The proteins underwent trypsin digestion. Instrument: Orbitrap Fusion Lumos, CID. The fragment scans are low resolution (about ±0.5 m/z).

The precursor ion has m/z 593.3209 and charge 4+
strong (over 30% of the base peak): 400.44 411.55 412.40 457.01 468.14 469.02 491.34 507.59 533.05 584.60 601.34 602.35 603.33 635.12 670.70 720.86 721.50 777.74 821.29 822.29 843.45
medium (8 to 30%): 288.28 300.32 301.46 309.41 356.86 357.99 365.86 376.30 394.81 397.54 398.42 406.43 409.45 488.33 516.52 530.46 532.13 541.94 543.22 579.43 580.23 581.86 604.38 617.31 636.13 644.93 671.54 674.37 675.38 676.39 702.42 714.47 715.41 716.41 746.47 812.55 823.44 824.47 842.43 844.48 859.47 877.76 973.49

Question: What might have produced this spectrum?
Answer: (tmt)-HYSLSLTAEQLSHSVAELR (secure, 98%)

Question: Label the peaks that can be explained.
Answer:
mz,ion
821.29,y15^2+
670.70,y12^2+
720.86,y13^2+
635.12,y11^2+
777.74,y14^2+
409.45,b5^2+
516.52,b7^2+
617.31,b3
488.33,y4
365.86,b4^2+
674.37,y6
530.46,b2
288.28,y2
309.41,b3^2+
406.43,y7^2+
877.76,y16^2+

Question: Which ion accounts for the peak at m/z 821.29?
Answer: m/z 821.29 is assigned as y15^2+, that is, the last 15 residues (SLTAEQLSHSVAELR), charge 2+.